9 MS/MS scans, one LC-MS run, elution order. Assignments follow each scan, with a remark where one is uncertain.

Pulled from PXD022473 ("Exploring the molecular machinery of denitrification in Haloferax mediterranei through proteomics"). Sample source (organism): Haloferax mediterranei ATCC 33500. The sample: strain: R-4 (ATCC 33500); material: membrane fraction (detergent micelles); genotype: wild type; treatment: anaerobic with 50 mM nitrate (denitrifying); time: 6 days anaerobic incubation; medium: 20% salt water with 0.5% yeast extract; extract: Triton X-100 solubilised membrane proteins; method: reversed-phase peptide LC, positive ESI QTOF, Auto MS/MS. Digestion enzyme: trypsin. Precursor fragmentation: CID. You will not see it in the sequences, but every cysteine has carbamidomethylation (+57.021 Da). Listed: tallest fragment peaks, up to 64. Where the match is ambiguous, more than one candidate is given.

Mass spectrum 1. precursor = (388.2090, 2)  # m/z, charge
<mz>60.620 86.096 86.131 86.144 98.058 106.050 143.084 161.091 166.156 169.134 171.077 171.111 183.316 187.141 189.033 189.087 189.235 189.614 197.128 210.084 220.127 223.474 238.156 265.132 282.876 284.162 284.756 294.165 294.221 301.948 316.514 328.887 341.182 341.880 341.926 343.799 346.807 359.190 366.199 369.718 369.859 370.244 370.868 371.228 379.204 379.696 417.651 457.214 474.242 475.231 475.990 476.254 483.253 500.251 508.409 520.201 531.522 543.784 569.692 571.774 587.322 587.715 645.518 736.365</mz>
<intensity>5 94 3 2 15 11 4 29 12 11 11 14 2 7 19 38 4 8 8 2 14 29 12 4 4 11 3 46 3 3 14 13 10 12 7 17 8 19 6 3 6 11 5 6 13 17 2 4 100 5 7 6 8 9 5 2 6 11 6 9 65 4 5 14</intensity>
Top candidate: STIGNAGR
Estimated confidence: 0.70
Other possibilities: another sequence or form [0.30]
Precursor neutral mass: 774.403 Da
Peak assignments: 474.242 [y5], 86.096 [L/I immonium], 587.322 [y6], 294.165 [y6^2], 189.087 [b2], 161.091 [a2], 359.190 [b4], 379.696 [parent-NH3^2], 171.111 [internal IG], 379.204 [parent-H2O^2], 171.077 [b2-H2O], 284.162 [b3-H2O], 341.182 [b4-H2O], 457.214 [y5-NH3]

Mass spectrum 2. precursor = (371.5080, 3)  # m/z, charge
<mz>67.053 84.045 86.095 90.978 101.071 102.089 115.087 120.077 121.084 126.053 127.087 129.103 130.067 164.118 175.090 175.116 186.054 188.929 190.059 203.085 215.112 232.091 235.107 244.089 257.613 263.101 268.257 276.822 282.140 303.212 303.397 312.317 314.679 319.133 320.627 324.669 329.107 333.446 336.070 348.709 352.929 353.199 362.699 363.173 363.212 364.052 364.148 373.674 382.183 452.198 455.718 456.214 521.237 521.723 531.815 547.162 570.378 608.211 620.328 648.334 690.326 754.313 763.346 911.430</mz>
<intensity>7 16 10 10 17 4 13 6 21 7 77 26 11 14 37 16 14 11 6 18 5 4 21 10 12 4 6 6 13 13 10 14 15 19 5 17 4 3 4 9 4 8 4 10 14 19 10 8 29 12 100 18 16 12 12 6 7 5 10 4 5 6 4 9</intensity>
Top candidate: AMFDTEDKR
Estimated confidence: 0.99
Precursor neutral mass: 1111.502 Da
Peak assignments: 455.718 [y7^2], 175.090 [a2], 382.183 [y6^2], 203.085 [b2], 324.669 [y5^2], 521.237 [y8^2], 84.045 [E-H2O immonium], 175.116 [y1], 303.212 [y2], 364.148 [internal FDT], 373.674 [y6-NH3^2], 648.334 [y5], 763.346 [y6]

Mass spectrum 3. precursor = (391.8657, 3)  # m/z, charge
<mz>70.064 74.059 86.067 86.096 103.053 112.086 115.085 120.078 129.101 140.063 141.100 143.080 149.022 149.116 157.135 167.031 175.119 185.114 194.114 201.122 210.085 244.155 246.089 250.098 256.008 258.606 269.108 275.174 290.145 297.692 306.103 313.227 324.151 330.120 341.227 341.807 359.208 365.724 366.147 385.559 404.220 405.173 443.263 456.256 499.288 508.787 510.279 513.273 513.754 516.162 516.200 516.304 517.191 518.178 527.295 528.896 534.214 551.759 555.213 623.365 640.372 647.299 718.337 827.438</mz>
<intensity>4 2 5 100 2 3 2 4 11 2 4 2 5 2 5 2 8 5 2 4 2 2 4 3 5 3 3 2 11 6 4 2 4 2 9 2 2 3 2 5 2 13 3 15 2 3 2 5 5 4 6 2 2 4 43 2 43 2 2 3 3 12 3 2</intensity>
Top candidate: RIADALEDRD
Estimated confidence: 0.99
Protein's organism: Haloferax mediterranei
Precursor neutral mass: 1172.575 Da
Peak assignments: 86.096 [L/I immonium], 534.214 [y4], 527.295 [b5], 456.256 [b4], 405.173 [y3], 647.299 [y5], 290.145 [y2], 341.227 [b3], 516.200 [y4-H2O], 324.151 [y5^2], 640.372 [b6], 258.606 [y4-H2O^2], 718.337 [y6], 112.086 [R-NH3 immonium], 517.191 [y4-NH3]

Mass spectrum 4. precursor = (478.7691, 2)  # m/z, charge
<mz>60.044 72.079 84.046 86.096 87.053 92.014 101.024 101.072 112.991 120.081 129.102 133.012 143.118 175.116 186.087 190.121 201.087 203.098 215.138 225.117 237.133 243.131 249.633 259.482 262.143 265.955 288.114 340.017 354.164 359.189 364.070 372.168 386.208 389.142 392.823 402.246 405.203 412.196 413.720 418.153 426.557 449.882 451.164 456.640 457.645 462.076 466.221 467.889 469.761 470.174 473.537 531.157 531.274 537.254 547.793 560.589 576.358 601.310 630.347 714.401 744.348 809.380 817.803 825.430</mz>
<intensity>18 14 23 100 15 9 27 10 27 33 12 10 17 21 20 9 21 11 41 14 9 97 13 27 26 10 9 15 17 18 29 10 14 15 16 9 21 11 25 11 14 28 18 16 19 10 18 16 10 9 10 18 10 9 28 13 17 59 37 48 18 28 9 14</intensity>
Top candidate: LEIEIPDK
Estimated confidence: 0.95
Protein's organism: Haloferax mediterranei
Precursor neutral mass: 955.524 Da
Peak assignments: 86.096 [L/I immonium], 243.131 [b2], 601.310 [y5], 714.401 [y6], 215.138 [a2], 262.143 [y2], 413.720 [y7-NH3^2], 359.189 [y3], 825.430 [y7-H2O], 225.117 [b2-H2O], 129.102 [y1-H2O], 469.761 [parent-H2O^2]

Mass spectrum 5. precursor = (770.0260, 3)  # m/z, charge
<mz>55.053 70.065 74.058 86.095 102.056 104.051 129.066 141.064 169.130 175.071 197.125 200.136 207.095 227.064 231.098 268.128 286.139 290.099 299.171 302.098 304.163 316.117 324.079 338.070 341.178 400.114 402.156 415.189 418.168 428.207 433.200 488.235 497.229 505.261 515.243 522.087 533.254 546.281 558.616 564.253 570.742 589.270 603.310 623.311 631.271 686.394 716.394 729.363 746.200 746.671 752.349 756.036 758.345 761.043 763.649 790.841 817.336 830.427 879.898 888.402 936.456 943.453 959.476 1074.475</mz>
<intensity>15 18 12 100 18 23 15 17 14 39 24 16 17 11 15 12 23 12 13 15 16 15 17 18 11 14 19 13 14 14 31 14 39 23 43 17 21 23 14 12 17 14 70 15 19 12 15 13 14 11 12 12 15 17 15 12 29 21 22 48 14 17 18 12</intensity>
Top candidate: SSSGTLPVTMSDADENLGIEER
Estimated confidence: 0.90
Precursor neutral mass: 2307.056 Da
Peak assignments: 86.095 [L/I immonium], 603.310 [y5], 888.402 [y16^2], 515.243 [b6-H2O], 175.071 [b2], 433.200 [y3], 546.281 [y4], 505.261 [a6], 104.051 [M immonium], 879.898 [y16-NH3^2], 533.254 [b6], 830.427 [b9], 631.271 [internal PVTMSD], 402.156 [b5-H2O], 102.056 [E immonium], 959.476 [y8], 70.065 [P immonium], 943.453 [b10-H2O], 304.163 [y2], 716.394 [y6], 302.098 [internal DAD], 936.456 [y17-NH3^2], 415.189 [y3-H2O]

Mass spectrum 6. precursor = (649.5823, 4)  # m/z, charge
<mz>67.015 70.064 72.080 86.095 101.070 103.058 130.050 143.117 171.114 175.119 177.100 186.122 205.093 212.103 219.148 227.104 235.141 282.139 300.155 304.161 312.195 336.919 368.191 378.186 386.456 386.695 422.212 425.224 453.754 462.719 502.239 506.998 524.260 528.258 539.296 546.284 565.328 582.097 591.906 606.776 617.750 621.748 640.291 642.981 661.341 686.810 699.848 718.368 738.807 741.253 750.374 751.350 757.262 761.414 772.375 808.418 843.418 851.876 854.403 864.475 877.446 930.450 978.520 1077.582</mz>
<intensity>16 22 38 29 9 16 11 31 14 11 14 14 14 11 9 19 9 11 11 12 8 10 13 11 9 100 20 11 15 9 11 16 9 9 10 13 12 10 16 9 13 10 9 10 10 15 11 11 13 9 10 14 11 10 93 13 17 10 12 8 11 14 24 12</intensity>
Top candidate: GLEPKPEINVQFGAGGASAPEELER
Estimated confidence: 0.90
Protein's organism: Haloferax mediterranei
Precursor neutral mass: 2594.300 Da
Peak assignments: 386.695 [y6^2], 772.375 [y6], 72.080 [V immonium], 143.117 [a2], 86.095 [L/I immonium], 978.520 [b9], 70.064 [P immonium], 422.212 [y7^2], 227.104 [internal EP], 843.418 [y7], 930.450 [y8], 751.350 [y15-NH3^2], 171.114 [b2], 546.284 [y4], 565.328 [internal PKPEI], 1077.582 [b10], 304.161 [y2], 282.139 [b3-H2O], 300.155 [b3], 175.119 [y1], 378.186 [y6-NH3^2], 539.296 [b10^2], 101.070 [Q immonium], 864.475 [b8]

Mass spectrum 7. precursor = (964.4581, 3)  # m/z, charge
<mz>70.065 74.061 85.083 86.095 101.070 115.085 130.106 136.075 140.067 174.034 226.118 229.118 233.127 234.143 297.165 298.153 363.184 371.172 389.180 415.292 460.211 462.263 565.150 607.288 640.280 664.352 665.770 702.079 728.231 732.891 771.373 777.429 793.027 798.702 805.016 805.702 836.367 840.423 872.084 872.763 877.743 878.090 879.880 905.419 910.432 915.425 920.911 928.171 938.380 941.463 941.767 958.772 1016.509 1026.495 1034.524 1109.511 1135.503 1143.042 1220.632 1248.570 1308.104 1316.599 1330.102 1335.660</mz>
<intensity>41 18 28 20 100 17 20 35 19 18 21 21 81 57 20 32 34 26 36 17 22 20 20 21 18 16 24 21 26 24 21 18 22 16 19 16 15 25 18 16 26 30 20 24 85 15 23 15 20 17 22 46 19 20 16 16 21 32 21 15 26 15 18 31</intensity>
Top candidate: YPQAFNTDFETNKDSVEQLTTVESK
Estimated confidence: 0.99
Protein's organism: Haloferax mediterranei
Precursor neutral mass: 2890.352 Da
Peak assignments: 101.070 [Q immonium], 233.127 [a2], 234.143 [y2], 958.772 [parent-NH3^3], 70.065 [P immonium], 389.180 [b3], 136.075 [Y immonium], 363.184 [y3], 1143.042 [y20^2], 1335.660 [y12], 371.172 [b3-H2O], 877.743 [y23^3], 920.911 [b16-NH3^2], 460.211 [b4], 1220.632 [y11], 226.118 [internal PQ], 607.288 [b5], 229.118 [internal VE], 462.263 [y4], 86.095 [L/I immonium], 879.880 [b15^2], 1026.495 [y18-H2O^2], 1016.509 [y9-H2O], 74.061 [y1^2], 777.429 [y7], 1034.524 [y9], 664.352 [y6], 836.367 [b14^2]

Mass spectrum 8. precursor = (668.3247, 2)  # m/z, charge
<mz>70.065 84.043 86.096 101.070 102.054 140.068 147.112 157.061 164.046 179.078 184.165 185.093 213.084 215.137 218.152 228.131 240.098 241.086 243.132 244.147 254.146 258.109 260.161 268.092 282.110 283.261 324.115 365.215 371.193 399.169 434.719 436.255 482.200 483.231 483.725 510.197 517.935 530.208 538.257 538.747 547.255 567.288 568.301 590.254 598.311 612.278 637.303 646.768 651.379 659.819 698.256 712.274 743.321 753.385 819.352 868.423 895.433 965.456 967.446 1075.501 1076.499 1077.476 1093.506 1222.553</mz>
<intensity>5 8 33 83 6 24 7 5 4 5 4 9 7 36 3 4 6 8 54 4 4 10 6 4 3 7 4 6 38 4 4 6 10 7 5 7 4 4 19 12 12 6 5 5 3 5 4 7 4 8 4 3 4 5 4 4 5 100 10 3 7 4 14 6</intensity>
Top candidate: IEQPDWMAFAK
Estimated confidence: 0.99
Protein's organism: Haloferax mediterranei
Precursor neutral mass: 1334.635 Da
Peak assignments: 965.456 [y8], 101.070 [Q immonium], 243.132 [b2], 371.193 [b3], 215.137 [a2], 86.096 [L/I immonium], 538.257 [y9-H2O^2], 1093.506 [y9], 538.747 [y9-NH3^2], 547.255 [y9^2], 258.109 [internal EQ], 659.819 [parent-NH3^2], 84.043 [E-H2O immonium], 147.112 [y1], 483.231 [y8^2], 1076.499 [y9-NH3], 436.255 [y4], 1222.553 [y10], 102.054 [E immonium], 365.215 [y3], 240.098 [internal EQ-H2O], 567.288 [y5], 753.385 [y6], 70.065 [P immonium], 530.208 [internal PDWM], 1075.501 [y9-H2O], 218.152 [y2]

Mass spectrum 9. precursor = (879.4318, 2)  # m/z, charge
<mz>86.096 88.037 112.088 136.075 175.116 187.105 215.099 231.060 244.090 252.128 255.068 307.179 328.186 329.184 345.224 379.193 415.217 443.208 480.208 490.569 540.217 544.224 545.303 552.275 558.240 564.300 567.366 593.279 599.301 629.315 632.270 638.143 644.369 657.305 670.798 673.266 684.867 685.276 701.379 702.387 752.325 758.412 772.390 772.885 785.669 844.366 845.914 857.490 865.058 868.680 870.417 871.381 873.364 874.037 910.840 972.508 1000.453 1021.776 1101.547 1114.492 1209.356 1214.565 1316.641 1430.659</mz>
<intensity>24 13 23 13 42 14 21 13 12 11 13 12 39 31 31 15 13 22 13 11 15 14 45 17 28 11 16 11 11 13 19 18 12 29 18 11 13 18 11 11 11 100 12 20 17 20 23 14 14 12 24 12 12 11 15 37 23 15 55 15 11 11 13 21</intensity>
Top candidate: DVLDDVEDVGGVAEGLR
Estimated confidence: 0.99
Protein's organism: Haloferax mediterranei
Precursor neutral mass: 1756.849 Da
Peak assignments: 758.412 [y8], 1101.547 [y11], 545.303 [y5], 175.116 [y1], 328.186 [b3], 972.508 [y10], 345.224 [y3], 657.305 [b6], 558.240 [b5], 86.096 [L/I immonium], 870.417 [parent-H2O^2], 112.088 [R-NH3 immonium], 1000.453 [b9], 443.208 [b4], 1430.659 [y14], 215.099 [b2], 772.885 [y15^2+i], 1114.492 [b11], 187.105 [a2], 857.490 [y9], 231.060 [internal DD], 415.217 [a4], 629.315 [a6], 644.369 [y6], 772.390 [y15^2]